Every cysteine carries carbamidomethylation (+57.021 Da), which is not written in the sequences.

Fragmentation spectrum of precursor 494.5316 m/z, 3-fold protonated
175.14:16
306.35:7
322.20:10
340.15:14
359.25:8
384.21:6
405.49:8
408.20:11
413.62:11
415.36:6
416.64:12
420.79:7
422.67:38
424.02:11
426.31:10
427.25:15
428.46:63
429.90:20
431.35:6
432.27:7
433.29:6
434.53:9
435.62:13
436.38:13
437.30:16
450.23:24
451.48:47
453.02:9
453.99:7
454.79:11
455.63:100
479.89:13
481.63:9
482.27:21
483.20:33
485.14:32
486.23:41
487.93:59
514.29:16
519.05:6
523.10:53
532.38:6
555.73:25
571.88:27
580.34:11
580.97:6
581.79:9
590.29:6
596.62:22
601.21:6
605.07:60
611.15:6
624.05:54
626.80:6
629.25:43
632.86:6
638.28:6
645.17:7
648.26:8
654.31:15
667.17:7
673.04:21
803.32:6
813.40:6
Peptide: HSDDRPYS[Phospho]PGDR - 0.98
Share of listed intensity explained: 23% | Backbone bonds with an ion: 6 of 11 | From protein: Claspin (Clspn, Q80YR7) | Taxon: Mus musculus | Order not shown by the fragments: R5-G10
Assigned peaks: y1 (175.14) | b3-H2O (322.20) | b3 (340.15) | y4-H2O (426.31) | y7²⁺ or b7²⁺ (436.38) | y8²⁺ (514.29) | y9²⁺ (571.88) | y10-H3PO4²⁺ (580.34) | b10²⁺ (596.62) | y11-H3PO4²⁺ (624.05) | y10²⁺ (629.25) | b11²⁺ (654.31) | y11²⁺ (673.04)

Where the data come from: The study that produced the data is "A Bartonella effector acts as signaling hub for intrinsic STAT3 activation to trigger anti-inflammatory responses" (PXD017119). Sample species: Mus musculus. Recorded for this sample: strain: JAWS II; extract: TiO2 phosphopeptide enrichment. These spectra were measured on LTQ Orbitrap Elite. Fragment m/z values are accurate only to about 0.5.